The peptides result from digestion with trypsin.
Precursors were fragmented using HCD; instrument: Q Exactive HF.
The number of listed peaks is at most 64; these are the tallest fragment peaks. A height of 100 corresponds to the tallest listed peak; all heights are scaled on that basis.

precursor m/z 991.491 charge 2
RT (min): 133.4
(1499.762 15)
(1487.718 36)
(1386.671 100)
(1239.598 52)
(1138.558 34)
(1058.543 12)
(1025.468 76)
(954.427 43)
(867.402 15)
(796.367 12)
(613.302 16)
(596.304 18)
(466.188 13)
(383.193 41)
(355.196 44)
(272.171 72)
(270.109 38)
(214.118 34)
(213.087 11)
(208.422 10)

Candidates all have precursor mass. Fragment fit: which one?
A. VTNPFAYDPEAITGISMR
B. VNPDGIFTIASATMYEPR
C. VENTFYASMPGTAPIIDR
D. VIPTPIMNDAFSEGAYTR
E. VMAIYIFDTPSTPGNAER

Answer B: VNPDGIFTIASATMYEPR.

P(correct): 99%
Fragment assignments: 213.09 is internal PD, 214.12 is b2, 270.11 is internal PDG, 272.17 is y2, 383.19 is internal PDGI, 466.19 is b5-NH3, 596.30 is b6, 796.37 is y6, 867.40 is y7, 954.43 is y8, 1025.47 is y9, 1138.56 is y10, 1239.60 is y11, 1386.67 is y12, 1499.76 is y13